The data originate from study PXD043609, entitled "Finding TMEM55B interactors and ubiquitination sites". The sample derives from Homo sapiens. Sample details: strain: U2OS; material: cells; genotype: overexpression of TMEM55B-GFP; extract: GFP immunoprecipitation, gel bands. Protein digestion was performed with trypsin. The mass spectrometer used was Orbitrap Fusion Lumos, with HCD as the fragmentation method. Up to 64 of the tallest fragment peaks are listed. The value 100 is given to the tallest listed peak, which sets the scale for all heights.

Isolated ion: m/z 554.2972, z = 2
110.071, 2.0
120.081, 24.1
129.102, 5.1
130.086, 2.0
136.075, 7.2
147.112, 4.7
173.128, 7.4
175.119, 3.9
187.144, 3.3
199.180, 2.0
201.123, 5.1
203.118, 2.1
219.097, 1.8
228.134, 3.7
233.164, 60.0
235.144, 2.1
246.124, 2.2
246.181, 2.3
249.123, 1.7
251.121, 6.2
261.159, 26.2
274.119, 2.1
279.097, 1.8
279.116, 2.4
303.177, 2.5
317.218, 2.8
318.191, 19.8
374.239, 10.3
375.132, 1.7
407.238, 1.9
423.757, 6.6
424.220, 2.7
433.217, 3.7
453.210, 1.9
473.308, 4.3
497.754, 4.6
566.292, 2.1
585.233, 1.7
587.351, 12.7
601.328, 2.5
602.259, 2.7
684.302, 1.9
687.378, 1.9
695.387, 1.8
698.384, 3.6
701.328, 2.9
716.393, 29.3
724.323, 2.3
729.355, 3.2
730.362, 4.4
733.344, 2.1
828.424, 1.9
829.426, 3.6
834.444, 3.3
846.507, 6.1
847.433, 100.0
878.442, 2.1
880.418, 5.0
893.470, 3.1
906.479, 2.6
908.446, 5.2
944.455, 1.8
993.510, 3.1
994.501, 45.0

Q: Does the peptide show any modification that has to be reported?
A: The answer is no.

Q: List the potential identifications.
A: IFMENVGAVK (very high)

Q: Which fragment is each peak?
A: F immonium 120.081; y1-H2O 129.102; y1-NH3 130.086; y1 147.112; VGA internal 228.134; a2 233.164; y2 246.181; FM-CO internal 251.121; b2 261.159; FM internal 279.116; y3 317.218; y4 374.239; MEN internal 375.132; y8^2 424.220; y5 473.308; y9^2 497.754; y6 587.351; y7-H2O 698.384; y7 716.393; y8-H2O 829.426; y8 847.433; b9-NH3 944.455; y9 994.501

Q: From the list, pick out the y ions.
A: y1, y2, y3, y4, y5, y6, y7, y8 and y9.

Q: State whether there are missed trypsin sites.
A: No missed cleavages.

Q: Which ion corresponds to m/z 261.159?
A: m/z 261.159, ion b2, the first 2 residues (IF), charge 1+.